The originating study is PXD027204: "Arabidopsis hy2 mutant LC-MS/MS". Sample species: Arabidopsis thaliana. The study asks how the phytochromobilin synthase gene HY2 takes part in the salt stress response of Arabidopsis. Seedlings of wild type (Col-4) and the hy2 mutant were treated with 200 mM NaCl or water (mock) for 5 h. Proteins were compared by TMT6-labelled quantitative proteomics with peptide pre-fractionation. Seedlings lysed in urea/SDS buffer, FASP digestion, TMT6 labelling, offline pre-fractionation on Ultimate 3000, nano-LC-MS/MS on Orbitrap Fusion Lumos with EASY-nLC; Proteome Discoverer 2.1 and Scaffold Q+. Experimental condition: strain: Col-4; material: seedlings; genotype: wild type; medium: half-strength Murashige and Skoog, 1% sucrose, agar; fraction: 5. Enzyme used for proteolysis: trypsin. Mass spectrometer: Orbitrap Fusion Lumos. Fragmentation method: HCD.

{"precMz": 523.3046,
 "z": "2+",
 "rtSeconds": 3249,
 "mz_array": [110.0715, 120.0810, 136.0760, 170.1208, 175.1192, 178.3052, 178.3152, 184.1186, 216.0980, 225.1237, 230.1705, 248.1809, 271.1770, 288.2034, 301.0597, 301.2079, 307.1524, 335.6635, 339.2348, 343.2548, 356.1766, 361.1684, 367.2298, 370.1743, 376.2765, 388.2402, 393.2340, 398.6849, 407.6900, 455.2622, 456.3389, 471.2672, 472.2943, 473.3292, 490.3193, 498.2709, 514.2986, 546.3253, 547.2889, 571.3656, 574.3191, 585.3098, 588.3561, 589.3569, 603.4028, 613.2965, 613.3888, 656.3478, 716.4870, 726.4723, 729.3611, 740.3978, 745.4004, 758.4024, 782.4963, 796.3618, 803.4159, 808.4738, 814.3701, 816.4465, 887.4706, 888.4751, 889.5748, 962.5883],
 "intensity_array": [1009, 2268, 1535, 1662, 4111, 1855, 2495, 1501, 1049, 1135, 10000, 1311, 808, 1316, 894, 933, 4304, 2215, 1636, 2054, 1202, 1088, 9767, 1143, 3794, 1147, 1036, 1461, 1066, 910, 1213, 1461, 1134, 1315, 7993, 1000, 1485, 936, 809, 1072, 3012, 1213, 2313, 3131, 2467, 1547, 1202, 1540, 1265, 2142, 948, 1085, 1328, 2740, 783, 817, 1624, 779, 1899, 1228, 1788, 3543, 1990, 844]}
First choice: [TMT6plex]-ASWPSIR, fairly high
PTMs: a TMT 6/10/11-plex tag on the N-terminus
Molecular formula: C45[13C]4H77N12[15N]O12
Bonds covered: 5 of 6
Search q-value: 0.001
Identified fragments:
- cleaved tag, 230.17
- y1, 175.12
- b3, 574.32
- b5, 758.40
- p-H2O^2, 514.30
- y6, 745.40
- y2, 288.20
- b2, 388.24
- b5-H2O, 740.40
- a3, 546.33
- b1, 301.21
- y4-NH3, 455.26
- y2-NH3, 271.18